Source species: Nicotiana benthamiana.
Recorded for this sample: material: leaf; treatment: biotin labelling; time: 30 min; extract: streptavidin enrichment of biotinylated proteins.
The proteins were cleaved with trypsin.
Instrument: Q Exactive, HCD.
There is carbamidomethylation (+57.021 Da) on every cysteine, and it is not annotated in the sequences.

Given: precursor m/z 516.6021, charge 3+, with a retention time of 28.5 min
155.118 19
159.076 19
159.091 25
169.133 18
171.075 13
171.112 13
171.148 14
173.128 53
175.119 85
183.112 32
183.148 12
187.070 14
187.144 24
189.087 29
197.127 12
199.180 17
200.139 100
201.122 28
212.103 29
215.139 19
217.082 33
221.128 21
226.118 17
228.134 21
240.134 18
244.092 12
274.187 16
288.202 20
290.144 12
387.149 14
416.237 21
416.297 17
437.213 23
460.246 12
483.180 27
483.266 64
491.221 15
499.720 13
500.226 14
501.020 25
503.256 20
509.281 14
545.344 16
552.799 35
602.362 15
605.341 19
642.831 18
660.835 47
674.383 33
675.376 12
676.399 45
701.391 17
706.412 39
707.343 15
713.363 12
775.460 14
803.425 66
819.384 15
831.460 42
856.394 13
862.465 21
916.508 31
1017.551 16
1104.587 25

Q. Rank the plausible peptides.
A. NLSESTLEEELRK
Match probability: 0.99
Alternative assignments: none in contention

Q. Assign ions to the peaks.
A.
416.30,y3
545.34,y4
674.38,y5
803.43,y6
916.51,y7
1017.55,y8
509.28,y8 2+
1104.59,y9
552.80,y9 2+
660.84,y11 2+
228.13,b2
200.14,a2

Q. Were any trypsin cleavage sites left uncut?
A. Missed after R12; count 1.

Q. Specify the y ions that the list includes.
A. y3, y4, y5, y6, y7, y8, y9 and y11.

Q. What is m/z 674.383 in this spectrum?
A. The signal at m/z 674.383 corresponds to y5, namely the last 5 residues (EELRK), charge 1+.

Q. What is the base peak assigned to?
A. m/z 200.139 corresponds to a2, i.e. the first 2 residues (NL), charge 1+, minus CO.